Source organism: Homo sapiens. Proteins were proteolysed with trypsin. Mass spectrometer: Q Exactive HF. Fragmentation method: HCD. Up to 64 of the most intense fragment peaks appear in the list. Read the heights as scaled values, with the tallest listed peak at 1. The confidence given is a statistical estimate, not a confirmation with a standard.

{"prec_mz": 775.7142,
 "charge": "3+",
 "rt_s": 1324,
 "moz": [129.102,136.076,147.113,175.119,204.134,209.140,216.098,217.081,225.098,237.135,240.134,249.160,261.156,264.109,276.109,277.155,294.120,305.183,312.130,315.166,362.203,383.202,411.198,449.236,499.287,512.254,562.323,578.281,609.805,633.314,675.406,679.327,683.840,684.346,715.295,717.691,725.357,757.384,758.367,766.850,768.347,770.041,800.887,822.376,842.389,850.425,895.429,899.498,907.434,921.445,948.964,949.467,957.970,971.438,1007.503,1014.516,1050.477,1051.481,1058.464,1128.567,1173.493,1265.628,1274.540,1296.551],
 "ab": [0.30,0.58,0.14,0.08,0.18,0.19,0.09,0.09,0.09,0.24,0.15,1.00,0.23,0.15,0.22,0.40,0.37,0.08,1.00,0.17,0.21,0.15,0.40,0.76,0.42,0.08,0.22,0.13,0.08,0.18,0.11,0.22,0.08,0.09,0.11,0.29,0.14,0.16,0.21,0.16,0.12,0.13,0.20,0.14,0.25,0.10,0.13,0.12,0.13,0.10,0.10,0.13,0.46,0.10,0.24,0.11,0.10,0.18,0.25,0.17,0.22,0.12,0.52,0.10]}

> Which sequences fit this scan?
SSHVTNVSFTHNDSHLISTGGK (99%)

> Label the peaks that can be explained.
147.113: y1, 204.134: y2, 261.156: y3, 362.203: y4, 449.236: y5, 562.323: y6, 675.406: y7, 899.498: y9, 1014.516: y10, 1128.567: y11, 1265.628: y12, 633.314: y12++, 683.840: y13++, 757.384: y14++, 800.887: y15++, 850.425: y16++, 907.434: y17++, 957.970: y18++, 1007.503: y19++, 717.691: y20+++, 312.130: b3, 411.198: b4, 512.254: b5, 725.357: b7, 129.102: y1-H2O, 948.964: y18-H2O++, 949.467: y18-NH3++, 294.120: b3-H2O, 383.202: a4, 770.041: prec-NH3+++, 209.140: HV-CO internal, 216.098: TN internal, 225.098: SH internal, 237.135: HV internal, 315.166: VTN internal, 684.346: y13++ isotope